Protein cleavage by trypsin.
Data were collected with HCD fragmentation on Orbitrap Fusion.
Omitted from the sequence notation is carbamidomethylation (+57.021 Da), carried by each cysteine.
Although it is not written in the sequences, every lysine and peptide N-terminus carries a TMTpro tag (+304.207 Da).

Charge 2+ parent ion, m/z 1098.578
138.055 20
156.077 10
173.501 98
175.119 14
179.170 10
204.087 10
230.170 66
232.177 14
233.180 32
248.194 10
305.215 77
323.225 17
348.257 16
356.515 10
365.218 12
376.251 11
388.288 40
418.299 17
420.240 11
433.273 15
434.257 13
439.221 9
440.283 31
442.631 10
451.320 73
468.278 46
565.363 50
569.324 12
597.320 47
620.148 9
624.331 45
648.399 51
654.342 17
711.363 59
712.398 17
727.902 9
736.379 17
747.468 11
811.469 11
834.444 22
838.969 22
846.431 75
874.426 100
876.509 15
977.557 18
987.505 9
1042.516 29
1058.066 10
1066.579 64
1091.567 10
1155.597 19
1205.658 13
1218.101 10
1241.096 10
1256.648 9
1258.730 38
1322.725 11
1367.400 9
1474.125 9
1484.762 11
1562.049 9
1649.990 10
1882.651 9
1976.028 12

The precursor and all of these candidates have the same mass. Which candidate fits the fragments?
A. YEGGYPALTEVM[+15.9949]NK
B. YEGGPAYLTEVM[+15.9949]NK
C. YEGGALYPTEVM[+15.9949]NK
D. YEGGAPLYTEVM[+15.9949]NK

A = YEGGYPALTEVM[+15.9949]NK. b and y ions with a match: 14 for A, 12 for B, 11 for C and 11 for D.

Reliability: 99%
Labelled peaks: [(451.320, "y1"), (565.363, "y2"), (712.398, "y3"), (811.469, "y4"), (1322.725, "y9"), (468.278, "b1"), (597.320, "b2"), (654.342, "b3"), (711.363, "b4"), (874.426, "b5"), (1042.516, "b7"), (1155.597, "b8"), (1256.648, "b9"), (1484.762, "b11"), (648.399, "y3-CH4SO"), (747.468, "y4-CH4SO"), (876.509, "y5-CH4SO"), (977.557, "y6-CH4SO"), (1258.730, "y9-CH4SO"), (440.283, "a1"), (569.324, "a2"), (846.431, "a5"), (1066.579, "p-CH4SO++"), (305.215, "intact tag")]